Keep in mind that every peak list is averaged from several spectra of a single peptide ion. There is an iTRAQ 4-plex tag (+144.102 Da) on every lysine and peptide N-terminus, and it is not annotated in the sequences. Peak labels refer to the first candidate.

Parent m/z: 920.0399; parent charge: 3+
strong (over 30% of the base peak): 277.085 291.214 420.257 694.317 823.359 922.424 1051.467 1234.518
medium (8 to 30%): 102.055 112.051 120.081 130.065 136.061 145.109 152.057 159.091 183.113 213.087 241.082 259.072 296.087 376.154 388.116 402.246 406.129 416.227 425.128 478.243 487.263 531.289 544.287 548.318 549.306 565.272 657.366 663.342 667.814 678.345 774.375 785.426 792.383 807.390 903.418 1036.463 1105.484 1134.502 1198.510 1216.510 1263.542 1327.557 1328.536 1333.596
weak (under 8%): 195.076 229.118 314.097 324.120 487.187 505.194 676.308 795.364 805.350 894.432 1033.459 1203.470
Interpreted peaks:
102.055  imm(E)
120.081  imm(F)
145.109  intact tag
229.118  int(EV)
259.072  int(EM[Oxidation]-18)
277.085  int(EM[Oxidation])
291.214  y1
376.154  int(VEM[Oxidation])
388.116  int(EM[Oxidation]E-18)
402.246  y2-18
406.129  int(EM[Oxidation]E)
420.257  y2
478.243  b3
505.194  int(EVEM[Oxidation])
531.289  y3-17
548.318  y3
565.272  b4
663.342  y4
676.308  b5-18
694.317  b5
774.375  y5-18
792.383  y5
795.364  a6
805.350  b6-18
823.359  b6
894.432  a7
903.418  y6-18
922.424  b7
1033.459  b8-18
1036.463  y7
1051.467  b8
1105.484  y8-98
1134.502  b9-64
1198.510  b9
1203.470  y8
1234.518  y9-98
1263.542  b10-64
1327.557  b10
1333.596  y10-98
Top hit: FGESEEVEM[Oxidation]EVES[Phospho]DEEDQEK
Chance of being right: 99%
Molecular formula: C104[13C]6H169N24[15N]2O52PS
Theoretical neutral mass: 2757.0979 Da
Protein match: Splicing factor 3A subunit 1 (Sf3a1, Q8K4Z5)
Location: 317-336

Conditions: Sample from Mus musculus. Spectra were acquired by HCD fragmentation.